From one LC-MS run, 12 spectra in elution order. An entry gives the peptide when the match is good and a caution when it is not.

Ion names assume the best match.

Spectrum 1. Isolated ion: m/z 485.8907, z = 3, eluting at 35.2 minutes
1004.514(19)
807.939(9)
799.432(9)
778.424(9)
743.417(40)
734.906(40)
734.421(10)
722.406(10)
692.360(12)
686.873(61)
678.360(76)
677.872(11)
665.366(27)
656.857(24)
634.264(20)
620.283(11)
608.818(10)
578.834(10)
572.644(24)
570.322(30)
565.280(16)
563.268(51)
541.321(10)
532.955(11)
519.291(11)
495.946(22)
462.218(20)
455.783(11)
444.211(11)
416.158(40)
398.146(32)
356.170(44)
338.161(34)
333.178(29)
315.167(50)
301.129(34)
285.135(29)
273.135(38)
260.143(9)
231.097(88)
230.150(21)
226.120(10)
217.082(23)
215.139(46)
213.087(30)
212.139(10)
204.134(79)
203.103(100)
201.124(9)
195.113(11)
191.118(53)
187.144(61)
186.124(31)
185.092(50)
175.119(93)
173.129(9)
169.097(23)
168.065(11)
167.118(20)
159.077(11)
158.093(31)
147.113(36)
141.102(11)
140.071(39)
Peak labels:
ion	m/z
y(1) +K	147.11
y(2) +G	204.13
y(3) +E	333.18
y(4) +E	462.22
y(5) +T	563.27
b(3) +AFH	356.17
b(5) +YD	634.26
y(2)-H2O	186.12
y(3)-H2O	315.17
y(4)-H2O	444.21
y(5)-H2O++	273.14
b(3)-H2O	338.16
a(2)	191.12
int. HYD	416.16
Proposed peptide: AFHYDMKTEEGK (99%)
Error: +0.2 ppm
Explained intensity: 29%
Measured neutral mass: 1454.650 Da
Order taken from the database: A1-H3, Y4-D5, M6-K7

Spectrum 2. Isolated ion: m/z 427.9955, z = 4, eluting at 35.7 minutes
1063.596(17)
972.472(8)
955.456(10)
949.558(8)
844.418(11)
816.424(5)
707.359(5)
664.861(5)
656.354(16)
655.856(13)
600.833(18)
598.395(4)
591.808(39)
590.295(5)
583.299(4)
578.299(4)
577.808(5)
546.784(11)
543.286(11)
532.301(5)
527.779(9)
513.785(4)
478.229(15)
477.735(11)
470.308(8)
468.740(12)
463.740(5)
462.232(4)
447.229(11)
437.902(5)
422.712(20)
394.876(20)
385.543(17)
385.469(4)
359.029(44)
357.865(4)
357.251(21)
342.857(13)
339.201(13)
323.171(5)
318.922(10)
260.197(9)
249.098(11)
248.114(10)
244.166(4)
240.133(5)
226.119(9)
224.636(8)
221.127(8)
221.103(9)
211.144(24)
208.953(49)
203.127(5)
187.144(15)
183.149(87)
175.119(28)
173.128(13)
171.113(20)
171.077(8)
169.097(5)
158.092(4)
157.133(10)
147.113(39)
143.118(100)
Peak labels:
ion	m/z
y(1) +K	147.11
y(2) +L	260.20
y(3) +P	357.25
y(8)	949.56
y(9) +N	1063.60
y(9)++	532.30
y(10)++ +H	600.83
y(11)++ +Q	664.86
y(13)++++ +PI	385.47
b(2) +AV	171.11
y(11)-NH3++	656.35
a(2)	143.12
int. PPQ	323.17
int. PIQ	339.20
Proposed peptide: AVPIQHNNRPPQPLK (99%)
Error: -0.2 ppm
Explained intensity: 30%
Measured neutral mass: 1707.953 Da
Order taken from the database: A1-V2, P3-I4, N8-Q12

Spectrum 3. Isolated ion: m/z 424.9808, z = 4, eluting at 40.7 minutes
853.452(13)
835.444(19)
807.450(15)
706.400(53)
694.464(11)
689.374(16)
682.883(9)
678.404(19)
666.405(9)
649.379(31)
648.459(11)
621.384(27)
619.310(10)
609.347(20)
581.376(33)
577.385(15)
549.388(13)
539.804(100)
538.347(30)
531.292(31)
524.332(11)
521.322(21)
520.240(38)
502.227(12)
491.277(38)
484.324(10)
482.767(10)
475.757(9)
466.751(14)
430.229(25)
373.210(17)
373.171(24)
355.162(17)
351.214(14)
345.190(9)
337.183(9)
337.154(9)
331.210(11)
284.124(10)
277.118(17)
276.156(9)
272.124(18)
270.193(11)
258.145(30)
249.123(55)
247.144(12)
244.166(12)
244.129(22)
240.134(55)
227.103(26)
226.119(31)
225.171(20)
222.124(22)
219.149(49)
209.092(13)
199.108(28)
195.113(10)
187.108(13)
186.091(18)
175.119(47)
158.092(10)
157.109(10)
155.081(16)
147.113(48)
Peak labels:
ion	m/z
y(1) +R	175.12
y(3) +VG	331.21
y(7)	689.37
y(7)++	345.19
b(2) +GP	155.08
y(1)-H2O	157.11
y(1)-NH3	158.09
Proposed peptide: GPPRGGMVQKPGFGVGR (90%)
Error: -3.0 ppm
Explained intensity: 8%
Measured neutral mass: 1695.894 Da
Order taken from the database: G1-P2, P3-K10, P11-G14, V15-G16
Likely co-fragmented peptide: RLPPIVR (2+, m/z 425.78): b(2) 270.19, y(4) 484.32, b(5) 577.39, y(5) 581.38, y(6) 694.46

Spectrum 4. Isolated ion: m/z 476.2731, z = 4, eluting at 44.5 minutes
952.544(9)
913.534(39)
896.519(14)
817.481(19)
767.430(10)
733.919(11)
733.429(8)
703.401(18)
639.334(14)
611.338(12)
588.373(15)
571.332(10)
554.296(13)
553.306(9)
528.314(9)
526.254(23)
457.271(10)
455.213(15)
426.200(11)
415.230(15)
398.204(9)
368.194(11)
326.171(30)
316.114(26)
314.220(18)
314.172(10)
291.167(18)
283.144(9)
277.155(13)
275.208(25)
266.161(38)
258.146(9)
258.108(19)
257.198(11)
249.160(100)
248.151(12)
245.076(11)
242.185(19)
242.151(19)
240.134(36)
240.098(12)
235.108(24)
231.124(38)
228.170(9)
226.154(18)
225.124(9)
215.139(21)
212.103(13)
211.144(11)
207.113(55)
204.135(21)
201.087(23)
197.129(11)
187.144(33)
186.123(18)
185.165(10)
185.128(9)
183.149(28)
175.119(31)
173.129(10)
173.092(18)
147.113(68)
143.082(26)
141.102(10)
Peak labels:
ion	m/z
y(1) +K	147.11
y(2) +K	275.21
y(5) +EAL	588.37
y(6) +D	703.40
y(8) +PL	913.53
y(8)++	457.27
b(2) +AA	143.08
y(2)-H2O	257.20
y(8)-NH3	896.52
y(13)-H2O++	733.43
y(13)-NH3++	733.92
Proposed peptide: AAYLQEKGKPLDEALKK (90%)
Error: +0.6 ppm
Explained intensity: 20%
Measured neutral mass: 1901.063 Da
Order taken from the database: Y3-K9, P10-L11, E13-L15

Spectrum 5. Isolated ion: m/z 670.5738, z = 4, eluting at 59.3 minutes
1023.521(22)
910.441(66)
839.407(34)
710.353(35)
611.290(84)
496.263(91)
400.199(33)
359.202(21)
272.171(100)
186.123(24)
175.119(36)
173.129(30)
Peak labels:
ion	m/z
y(1) +R	175.12
y(2) +P	272.17
y(4) +SH	496.26
y(5) +D	611.29
y(6) +V	710.35
y(7) +E	839.41
y(8) +A	910.44
y(9) +L	1023.52
b(3) +VYH	400.20
int. GK	186.12
Proposed peptide: VYHHDM(+15.99)ETESGKLLLAEVDSHPR (90%)
Error: -3.6 ppm
Explained intensity: 91%
Measured neutral mass: 2678.266 Da
Order taken from the database: V1-H3, H4-L14, S20-H21

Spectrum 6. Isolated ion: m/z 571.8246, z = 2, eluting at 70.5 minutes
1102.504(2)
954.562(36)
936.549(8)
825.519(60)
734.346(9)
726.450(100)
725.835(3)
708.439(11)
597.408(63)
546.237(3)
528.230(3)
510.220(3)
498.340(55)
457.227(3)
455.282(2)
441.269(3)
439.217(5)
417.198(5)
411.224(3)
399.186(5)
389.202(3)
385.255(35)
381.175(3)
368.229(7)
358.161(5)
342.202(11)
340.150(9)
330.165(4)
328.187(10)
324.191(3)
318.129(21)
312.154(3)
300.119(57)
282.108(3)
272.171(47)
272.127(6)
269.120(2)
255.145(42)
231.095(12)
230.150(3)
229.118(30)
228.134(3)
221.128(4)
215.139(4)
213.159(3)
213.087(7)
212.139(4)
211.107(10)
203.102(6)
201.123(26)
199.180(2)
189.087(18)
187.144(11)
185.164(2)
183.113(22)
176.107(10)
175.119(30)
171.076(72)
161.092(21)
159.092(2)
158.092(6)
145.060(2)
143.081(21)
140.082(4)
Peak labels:
ion	m/z
y(1) +R	175.12
y(2) +P	272.17
y(3) +L	385.26
y(4) +L	498.34
y(5) +V	597.41
y(6) +E	726.45
y(7) +V	825.52
y(8) +E	954.56
b(2) +ST	189.09
b(3) +E	318.13
b(4) +V	417.20
b(5) +E	546.24
y(1)-NH3	158.09
y(2)-NH3	255.15
y(3)-NH3	368.23
y(6)-H2O	708.44
y(8)-H2O	936.55
b(2)-H2O	171.08
b(3)-H2O	300.12
b(4)-H2O	399.19
b(5)-H2O	528.23
a(2)	161.09
a(4)	389.20
int. VL-CO	185.16
int. EV-CO	201.12
int. TE-CO	203.10
int. EV-H2O	211.11
int. TE-H2O	213.09
int. VL	213.16
int. EV	229.12
int. TE	231.10
int. TEV-H2O	312.15
int. EVL-H2O	324.19
int. VEV	328.19
int. TEV	330.17
int. EVE-H2O	340.15
int. EVL	342.20
int. EVE	358.16
int. VEVL	441.27
int. EVEV	457.23
Proposed peptide: STEVEVLLPR (99%)
Error: +0.3 ppm
Explained intensity: 86%
Measured neutral mass: 1141.635 Da
Order taken from the database: S1-T2

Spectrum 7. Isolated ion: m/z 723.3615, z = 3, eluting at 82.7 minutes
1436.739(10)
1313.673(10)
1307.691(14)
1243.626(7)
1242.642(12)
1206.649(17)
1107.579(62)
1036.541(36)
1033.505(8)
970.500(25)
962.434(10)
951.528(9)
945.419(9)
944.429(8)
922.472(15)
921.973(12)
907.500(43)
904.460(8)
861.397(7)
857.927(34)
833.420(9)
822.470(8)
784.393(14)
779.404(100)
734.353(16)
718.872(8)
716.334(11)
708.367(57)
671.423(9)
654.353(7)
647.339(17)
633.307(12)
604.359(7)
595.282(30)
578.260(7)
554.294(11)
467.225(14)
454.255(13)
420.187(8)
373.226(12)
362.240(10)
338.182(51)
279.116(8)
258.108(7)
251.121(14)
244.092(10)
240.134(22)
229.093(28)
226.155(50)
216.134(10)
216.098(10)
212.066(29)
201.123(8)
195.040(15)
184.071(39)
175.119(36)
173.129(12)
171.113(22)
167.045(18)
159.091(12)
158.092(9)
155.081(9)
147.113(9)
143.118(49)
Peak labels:
ion	m/z
y(1) +R	175.12
y(2) +Y	338.18
y(3) +E	467.23
y(4) +Q	595.28
y(5) +L	708.37
y(6) +A	779.40
y(7) +K	907.50
y(7)++	454.26
y(8) +E	1036.54
y(9) +A	1107.58
y(9)++	554.29
y(10) +V	1206.65
y(11) +T	1307.69
y(11)++	654.35
y(12) +E	1436.74
y(12)++	718.87
y(13)++ +M	784.39
y(14)++ +F	857.93
y(15)++ +K	921.97
y(16)++ +P	970.50
y(16)+++	647.34
b(2) +NN	229.09
b(7)	861.40
b(8) +T	962.43
y(1)-NH3	158.09
y(4)-NH3	578.26
b(2)-NH3	212.07
b(8)-H2O	944.43
b(8)-NH3	945.42
int. TV-CO	173.13
int. TV	201.12
int. PK	226.16
int. FM-CO	251.12
int. QE	258.11
int. FM	279.12
int. PKF	373.23
int. PKFME	633.31
int. PKFMET	734.35
y(15)++ iso1	922.47
Proposed peptide: NNPKFMETVAEKALQEYR (99%)
Error: -4.8 ppm
Explained intensity: 72%
Measured neutral mass: 2167.063 Da
Order taken from the database: none
Likely co-fragmented peptide: GIVDQSQQAYQEAFEISKK (3+, m/z 723.70): y(1) 147.11, b(2) 171.11, y(3) 362.24, y(7) 822.47, y(10) 1242.64, y(11) 1313.67

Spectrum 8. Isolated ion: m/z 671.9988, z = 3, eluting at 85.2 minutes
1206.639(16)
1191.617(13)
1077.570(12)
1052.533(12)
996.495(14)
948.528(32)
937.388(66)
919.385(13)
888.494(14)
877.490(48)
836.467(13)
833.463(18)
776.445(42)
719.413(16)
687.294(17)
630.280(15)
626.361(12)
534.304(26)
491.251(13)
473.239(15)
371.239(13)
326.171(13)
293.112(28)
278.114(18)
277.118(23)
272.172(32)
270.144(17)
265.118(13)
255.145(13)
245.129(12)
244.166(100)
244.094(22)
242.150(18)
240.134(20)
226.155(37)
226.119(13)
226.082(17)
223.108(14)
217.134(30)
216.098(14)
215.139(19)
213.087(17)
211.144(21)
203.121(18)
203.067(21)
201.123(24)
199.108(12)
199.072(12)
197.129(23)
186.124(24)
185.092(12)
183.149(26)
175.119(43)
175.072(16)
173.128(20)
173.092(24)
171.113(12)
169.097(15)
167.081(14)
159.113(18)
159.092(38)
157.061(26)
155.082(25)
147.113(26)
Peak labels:
ion	m/z
y(1) +K	147.11
y(2) +P	244.17
y(7)	833.46
b(9)	937.39
y(2)-H2O	226.16
b(6)-H2O	630.28
b(9)-H2O	919.39
a(2)	223.11
Proposed peptide: YSGPKDSSDPFFEITVPK (60%)
Measured neutral mass: 2012.975 Da

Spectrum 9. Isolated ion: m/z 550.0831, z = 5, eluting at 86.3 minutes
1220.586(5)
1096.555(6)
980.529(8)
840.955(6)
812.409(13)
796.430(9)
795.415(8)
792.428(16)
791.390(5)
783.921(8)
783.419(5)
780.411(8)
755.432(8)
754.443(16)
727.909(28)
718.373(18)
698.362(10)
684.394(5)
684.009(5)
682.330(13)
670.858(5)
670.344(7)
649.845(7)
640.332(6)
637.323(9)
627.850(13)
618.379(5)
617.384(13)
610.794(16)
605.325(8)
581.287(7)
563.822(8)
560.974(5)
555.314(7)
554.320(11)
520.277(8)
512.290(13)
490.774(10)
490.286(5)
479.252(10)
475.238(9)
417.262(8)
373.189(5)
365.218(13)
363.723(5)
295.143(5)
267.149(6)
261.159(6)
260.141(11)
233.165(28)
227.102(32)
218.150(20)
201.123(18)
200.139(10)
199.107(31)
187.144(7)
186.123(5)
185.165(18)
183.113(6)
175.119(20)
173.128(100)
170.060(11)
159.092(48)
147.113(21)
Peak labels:
ion	m/z
y(1) +K	147.11
y(2) +A	218.15
y(3) +F	365.22
y(3)++	183.11
y(4) +F	512.29
y(5) +W	698.36
y(6) +N	812.41
y(7)++ +H	475.24
y(10) +PSS	1220.59
y(10)++	610.79
b(2) +SL	201.12
b(5) +FIR	617.38
b(6) +H	754.44
b(8) +PE	980.53
b(8)++	490.77
b(11)++ +MKT	670.86
y(2)-H2O	200.14
a(2)	173.13
int. PE-CO	199.11
int. PE	227.10
int. LF-CO	233.17
int. MK	260.14
int. LF	261.16
int. FF-CO	267.15
int. FF	295.14
int. FIR	417.26
int. FIRH	554.32
imm(W)	159.09
Proposed peptide: SLFIRHPEMKTWPSSHNWFFAK (90%)
Error: +5.6 ppm
Explained intensity: 60%
Measured neutral mass: 2745.379 Da
Order taken from the database: S1-L2, F3-R5, P7-E8, M9-T11, P13-S15

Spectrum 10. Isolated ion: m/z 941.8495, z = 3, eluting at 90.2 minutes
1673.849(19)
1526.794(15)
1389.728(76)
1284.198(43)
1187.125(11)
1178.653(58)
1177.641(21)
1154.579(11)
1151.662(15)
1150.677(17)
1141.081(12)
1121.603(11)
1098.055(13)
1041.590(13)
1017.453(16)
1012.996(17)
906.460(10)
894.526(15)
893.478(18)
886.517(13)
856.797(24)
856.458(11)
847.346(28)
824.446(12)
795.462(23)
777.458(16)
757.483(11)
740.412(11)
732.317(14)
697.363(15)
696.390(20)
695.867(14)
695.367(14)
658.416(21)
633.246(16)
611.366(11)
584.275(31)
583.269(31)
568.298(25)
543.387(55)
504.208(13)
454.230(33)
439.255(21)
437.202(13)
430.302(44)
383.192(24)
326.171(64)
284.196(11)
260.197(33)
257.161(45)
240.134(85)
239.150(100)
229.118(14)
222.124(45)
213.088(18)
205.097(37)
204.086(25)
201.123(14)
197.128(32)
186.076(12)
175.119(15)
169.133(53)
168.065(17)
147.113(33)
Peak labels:
ion	m/z
y(1) +K	147.11
y(2) +I	260.20
y(4) +GL	430.30
y(5) +I	543.39
y(6) +D	658.42
y(7) +V	757.48
y(8) +E	886.52
y(10) +YQ	1177.64
y(12) +PD	1389.73
y(12)++	695.37
y(13) +H	1526.79
y(14) +F	1673.85
y(19)++	1121.60
y(22)++ +PVE	1284.20
y(22)+++	856.46
b(2) +KQ	257.16
b(7)	824.45
b(10) +KVV	1150.68
b(19)++	1141.08
b(2)-H2O	239.15
b(2)-NH3	240.13
int. PV-CO	169.13
int. PV	197.13
int. VE-CO	201.12
int. PD	213.09
int. VE	229.12
int. IGL	284.20
int. PVE	326.17
int. PVEI	439.26
int. QPVE	454.23
int. PDYQ	504.21
int. PVEIE	568.30
int. PVEIEK	696.39
int. PDYQEV	732.32
y(12)++ iso1	695.87
y(22)+++ iso1	856.80
Proposed peptide: KQPVEIEKVVFHPDYQEVDIGLIK (99%)
Error: +1.7 ppm
Explained intensity: 65%
Measured neutral mass: 2822.527 Da
Order taken from the database: K1-Q2, P3-E5, I6-E7, K8-V10, P13-D14, Y15-Q16, G21-L22

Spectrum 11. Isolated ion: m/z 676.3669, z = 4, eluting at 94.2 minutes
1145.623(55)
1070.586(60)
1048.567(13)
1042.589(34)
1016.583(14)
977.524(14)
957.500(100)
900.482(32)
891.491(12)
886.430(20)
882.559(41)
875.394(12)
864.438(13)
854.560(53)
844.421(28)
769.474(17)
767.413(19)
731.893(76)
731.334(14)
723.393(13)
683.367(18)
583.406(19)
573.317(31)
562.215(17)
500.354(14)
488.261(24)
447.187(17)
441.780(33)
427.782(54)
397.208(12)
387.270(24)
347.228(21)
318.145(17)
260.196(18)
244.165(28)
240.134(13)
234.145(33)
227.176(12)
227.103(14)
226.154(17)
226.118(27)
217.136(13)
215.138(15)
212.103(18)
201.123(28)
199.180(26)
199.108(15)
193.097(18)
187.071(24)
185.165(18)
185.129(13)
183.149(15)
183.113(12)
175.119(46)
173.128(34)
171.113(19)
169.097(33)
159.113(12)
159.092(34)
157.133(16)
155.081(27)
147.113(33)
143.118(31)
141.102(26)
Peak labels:
ion	m/z
y(1) +K	147.11
y(2) +S	234.15
y(3) +L	347.23
y(10)++	573.32
y(12)++ +GY	683.37
y(13)++ +P	731.89
y(13)+++	488.26
y(14)++ +A	767.41
b(2) +II	227.18
b(8)	900.48
b(9) +G	957.50
b(10) +I	1070.59
a(2)	199.18
a(10)	1042.59
int. APG	226.12
int. PGY	318.15
int. PGYE	447.19
int. PGYED	562.22
Proposed peptide: IISREVSDGIVAPGYEDEALKILSK (90%)
Error: -5.7 ppm
Explained intensity: 37%
Measured neutral mass: 2701.438 Da
Order taken from the database: S3-D8, G14-Y15, E16-I22

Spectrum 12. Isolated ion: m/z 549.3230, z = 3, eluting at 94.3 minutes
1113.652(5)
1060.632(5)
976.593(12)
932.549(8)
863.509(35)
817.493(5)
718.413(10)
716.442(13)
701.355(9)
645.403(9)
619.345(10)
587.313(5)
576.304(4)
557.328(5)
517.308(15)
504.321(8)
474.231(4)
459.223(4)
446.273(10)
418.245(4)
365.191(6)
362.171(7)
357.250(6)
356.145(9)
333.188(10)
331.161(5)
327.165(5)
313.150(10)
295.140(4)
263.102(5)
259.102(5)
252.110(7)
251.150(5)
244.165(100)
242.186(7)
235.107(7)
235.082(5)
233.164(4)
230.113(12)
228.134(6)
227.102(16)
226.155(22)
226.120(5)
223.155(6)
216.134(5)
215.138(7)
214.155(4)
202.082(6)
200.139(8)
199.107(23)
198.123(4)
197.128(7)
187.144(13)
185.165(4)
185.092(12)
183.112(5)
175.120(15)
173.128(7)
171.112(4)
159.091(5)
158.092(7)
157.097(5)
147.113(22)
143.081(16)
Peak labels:
ion	m/z
y(1) +K	147.11
y(2) +P	244.17
y(3) +L	357.25
y(4) +F	504.32
y(5) +D	619.35
y(6) +V	718.41
y(8) +TL	932.55
y(9) +K	1060.63
b(2) +AA	143.08
y(2)-H2O	226.16
b(3)-H2O	226.12
b(4)-H2O	327.17
a(3)	216.13
int. TTQ-H2O	313.15
int. TTQ	331.16
int. VDF	362.17
Proposed peptide: AATTQLKTLVDFLPK (99%)
Error: +1.3 ppm
Explained intensity: 38%
Measured neutral mass: 1644.947 Da
Order taken from the database: T3-L6, T8-L9

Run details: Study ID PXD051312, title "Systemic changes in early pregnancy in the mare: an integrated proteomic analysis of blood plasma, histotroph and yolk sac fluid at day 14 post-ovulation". Sample: Equus caballus. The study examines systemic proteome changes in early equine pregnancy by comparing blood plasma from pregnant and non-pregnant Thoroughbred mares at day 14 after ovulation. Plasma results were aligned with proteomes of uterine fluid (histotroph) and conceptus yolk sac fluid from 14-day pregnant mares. Digestion of the proteins employed trypsin. These are HCD spectra.